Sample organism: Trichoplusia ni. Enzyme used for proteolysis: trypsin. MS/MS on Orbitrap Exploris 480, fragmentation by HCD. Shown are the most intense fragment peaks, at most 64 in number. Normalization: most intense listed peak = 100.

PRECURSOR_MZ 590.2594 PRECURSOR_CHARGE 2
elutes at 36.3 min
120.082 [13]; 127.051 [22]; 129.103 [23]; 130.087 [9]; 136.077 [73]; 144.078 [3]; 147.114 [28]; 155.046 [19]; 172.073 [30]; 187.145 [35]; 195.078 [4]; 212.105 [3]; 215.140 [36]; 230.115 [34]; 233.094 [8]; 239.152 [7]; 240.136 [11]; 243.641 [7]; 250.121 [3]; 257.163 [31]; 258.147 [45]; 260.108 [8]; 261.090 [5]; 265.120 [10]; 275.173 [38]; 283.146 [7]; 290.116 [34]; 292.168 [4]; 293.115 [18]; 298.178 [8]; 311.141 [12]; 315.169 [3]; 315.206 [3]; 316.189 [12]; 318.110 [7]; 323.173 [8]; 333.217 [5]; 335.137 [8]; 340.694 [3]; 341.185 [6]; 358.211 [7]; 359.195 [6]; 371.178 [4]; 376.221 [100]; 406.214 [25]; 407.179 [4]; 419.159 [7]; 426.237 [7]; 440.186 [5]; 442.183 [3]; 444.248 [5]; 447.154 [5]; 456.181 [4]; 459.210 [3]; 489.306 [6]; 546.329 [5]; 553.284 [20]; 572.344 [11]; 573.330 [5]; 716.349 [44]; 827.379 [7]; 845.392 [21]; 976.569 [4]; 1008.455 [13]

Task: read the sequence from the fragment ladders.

The precursor sits at m/z 590.2594 with charge 2+, so the neutral mass is 1178.504 Da.

y series, read from the C-terminus, starting from water plus a proton (19.018):
y1 147.114: +128.096 = K
y2 275.173: +128.059 = Q
y3 406.214: +131.041 = M
y4 553.284: +147.070 = F
y5 716.349: +163.065 = Y
y6 845.392: +129.043 = E
y7 1008.455: +163.063 = Y
Last y ion to whole peptide (MH+): 171.06 = a gap, perhaps G + N

Starting from a proton (1.007), the b series reads from the N-terminus:
b2 172.073: +171.066 = a gap, perhaps G + N
b3 335.137: +163.064 = Y

Sequence with mass gaps: {171.066}YEYFMQK.

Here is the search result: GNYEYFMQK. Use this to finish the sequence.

171.066 Da is GN, whose residues add up to 171.064.
The peptide's calculated mass is 1178.507 Da.

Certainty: very high, 99%
Peak identities:
| m/z | ion |
|---|---|
| 147.114 | y1 |
| 275.173 | y2 |
| 406.214 | y3 |
| 553.284 | y4 |
| 716.349 | y5 |
| 845.392 | y6 |
| 1008.455 | y7 |
| 172.073 | b2 |
| 335.137 | b3 |
| 129.103 | y1-H2O |
| 130.087 | y1-NH3 |
| 257.163 | y2-H2O |
| 258.147 | y2-NH3 |
| 827.379 | y6-H2O |
| 155.046 | b2-NH3 |
| 318.110 | b3-NH3 |
| 447.154 | b4-NH3 |
| 144.078 | a2 |
| 260.108 | internal-MQ |
| 265.120 | internal-YE-CO |
| 283.146 | internal-YF-CO |
| 293.115 | internal-YE |
| 311.141 | internal-YF |
| 407.179 | internal-FMQ |
| 440.186 | internal-EYF |
| 442.183 | internal-YFM |
| 456.181 | internal-YEY |
| 120.082 | imm F |
| 136.077 | imm Y |